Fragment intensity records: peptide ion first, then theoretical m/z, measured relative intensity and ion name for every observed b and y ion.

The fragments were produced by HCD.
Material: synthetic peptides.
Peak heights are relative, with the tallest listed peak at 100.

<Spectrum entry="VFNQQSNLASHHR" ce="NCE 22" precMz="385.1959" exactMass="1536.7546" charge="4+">
<m_z>175.119 225.122 247.144 268.638 304.157 307.827 312.178 360.699 361.187 417.720 431.213 449.237 461.236 480.236 489.246 525.265 536.269 589.295 607.306 617.304 646.316 720.390</m_z>
<ab>9 2 19 11 37 2 10 37 18 47 2 9 100 2 18 6 20 2 26 8 3 5</ab>
<ann>"y(1)" "y(3)^2" "b(2)" "y(4)^2" "y(5)^2" "y(8)^3" "y(2)" "y(6)^2" "b(3)" "y(7)^2" "y(11)^3" "y(3)" "y(8)^2" "y(12)^3" "b(4)" "y(9)^2" "y(4)" "y(10)^2" "y(5)" "b(5)" "y(11)^2" "y(6)"</ann>
</Spectrum>

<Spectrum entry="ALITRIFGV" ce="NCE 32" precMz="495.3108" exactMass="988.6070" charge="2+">
<m_z>118.086 175.108 185.128 322.176 403.250 555.361 591.361 668.445 692.409 805.493 815.514 872.535 918.577</m_z>
<ab>5 11 23 2 2 8 8 7 63 100 9 6 3</ab>
<ann>"y(1)" "y(2)" "b(2)" "y(3)" "y(7)^2" "b(5)" "y(5)" "b(6)" "y(6)" "y(7)" "b(7)" "b(8)" "y(8)"</ann>
</Spectrum>

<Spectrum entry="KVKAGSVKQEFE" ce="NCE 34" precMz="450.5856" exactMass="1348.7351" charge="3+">
<m_z>148.060 228.171 295.129 335.716 356.266 399.763 427.303 463.793 484.324 528.314 561.793 601.848 611.327 670.425 680.325 779.393 798.520 994.484</m_z>
<ab>100 11 18 2 4 4 2 10 1 21 6 11 9 11 8 1 5 2</ab>
<ann>"y(1)" "b(2)" "y(2)" "b(7)^2" "b(3)" "b(8)^2" "b(4)" "b(9)^2" "b(5)" "b(10)^2" "y(10)^2" "b(11)^2" "y(11)^2" "b(7)" "y(5)" "y(6)" "b(8)" "y(9)"</ann>
</Spectrum>

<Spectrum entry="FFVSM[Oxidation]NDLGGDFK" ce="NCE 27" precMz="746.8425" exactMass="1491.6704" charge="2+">
<m_z>147.113 294.181 295.144 394.213 409.208 466.230 481.245 506.724 523.251 550.240 599.774 628.280 636.335 673.308 742.323 751.362 857.350 865.405 970.434 1012.440 1099.472 1198.541 1345.609</m_z>
<ab>6 17 100 15 3 6 3 5 21 12 28 2 12 11 2 8 3 21 2 15 89 49 3</ab>
<ann>"y(1)" "y(2)" "b(2)" "b(3)" "y(3)" "y(4)" "b(4)" "y(9)^2" "y(5)" "y(10)^2" "y(11)^2" "b(5)" "y(6)" "y(12)^2" "b(6)" "y(7)" "b(7)" "y(8)" "b(8)" "y(9)" "y(10)" "y(11)" "y(12)"</ann>
</Spectrum>

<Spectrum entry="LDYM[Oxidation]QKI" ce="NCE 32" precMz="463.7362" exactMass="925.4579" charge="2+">
<m_z>132.102 229.118 260.197 388.255 535.291 698.354 813.381</m_z>
<ab>94 66 52 32 40 66 100</ab>
<ann>"y(1)" "b(2)" "y(2)" "y(3)" "y(4)" "y(5)" "y(6)"</ann>
</Spectrum>

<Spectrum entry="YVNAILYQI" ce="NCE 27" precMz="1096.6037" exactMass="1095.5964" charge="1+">
<m_z>260.160 263.139 377.182 423.224 448.219 536.308 561.303 674.387 837.451 965.509</m_z>
<ab>14 7 30 9 100 4 64 38 18 9</ab>
<ann>"y(2)" "b(2)" "b(3)" "y(3)" "b(4)" "y(4)" "b(5)" "b(6)" "b(7)" "b(8)"</ann>
</Spectrum>

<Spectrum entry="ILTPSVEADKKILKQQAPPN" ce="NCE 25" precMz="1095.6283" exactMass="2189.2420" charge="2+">
<m_z>327.166 932.020 932.549 981.075 982.544 1264.774 1864.090</m_z>
<ab>100 40 70 20 20 10 20</ab>
<ann>"y(3)" "y(17)^2" "b(17)^2" "b(18)^2" "y(18)^2" "y(11)" "b(17)"</ann>
</Spectrum>

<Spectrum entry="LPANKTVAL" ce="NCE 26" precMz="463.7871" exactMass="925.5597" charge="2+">
<m_z>132.102 203.139 211.144 398.240 407.245 531.350 625.367 645.393 716.430 724.435 795.472 813.483</m_z>
<ab>6 8 4 5 100 1 1 5 14 5 5 11</ab>
<ann>"y(1)" "y(2)" "b(2)" "b(8)^2" "y(8)^2" "y(5)" "b(6)" "y(6)" "y(7)" "b(7)" "b(8)" "y(8)"</ann>
</Spectrum>

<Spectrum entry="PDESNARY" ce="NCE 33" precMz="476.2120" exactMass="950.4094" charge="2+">
<m_z>182.081 213.087 342.130 385.675 409.219 523.262 610.294 739.337 854.364</m_z>
<ab>3 24 6 3 3 9 27 58 100</ab>
<ann>"y(1)" "b(2)" "b(3)" "b(7)^2" "y(3)" "y(4)" "y(5)" "y(6)" "y(7)"</ann>
</Spectrum>

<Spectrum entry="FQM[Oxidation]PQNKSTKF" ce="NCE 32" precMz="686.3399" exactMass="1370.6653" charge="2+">
<m_z>166.086 276.134 294.181 395.229 423.170 475.259 482.261 548.776 603.800 610.356 612.806 724.399 852.457 949.510 977.451 1078.499 1096.546</m_z>
<ab>4 80 16 3 28 12 7 14 9 7 5 10 3 100 3 8 23</ab>
<ann>"y(1)" "b(2)" "y(2)" "y(3)" "b(3)" "y(8)^2" "y(4)" "y(9)^2" "b(10)^2" "y(5)" "y(10)^2" "y(6)" "y(7)" "y(8)" "b(8)" "b(9)" "y(9)"</ann>
</Spectrum>

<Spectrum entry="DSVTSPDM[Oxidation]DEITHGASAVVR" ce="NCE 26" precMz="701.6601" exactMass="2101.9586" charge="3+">
<m_z>175.119 203.066 302.135 398.725 403.182 449.249 490.214 505.791 627.826 659.383 701.343 758.857 796.442 807.383 850.899 897.490 901.423 950.957</m_z>
<ab>3 9 8 1 11 1 3 1 1 5 83 4 3 100 58 5 67 4</ab>
<ann>"y(1)" "b(2)" "b(3)" "y(8)^2" "b(4)" "y(9)^2" "b(5)" "y(10)^2" "y(12)^2" "y(7)" "y(13)^2" "y(14)^2" "y(8)" "y(15)^2" "y(16)^2" "y(9)" "y(17)^2" "y(18)^2"</ann>
</Spectrum>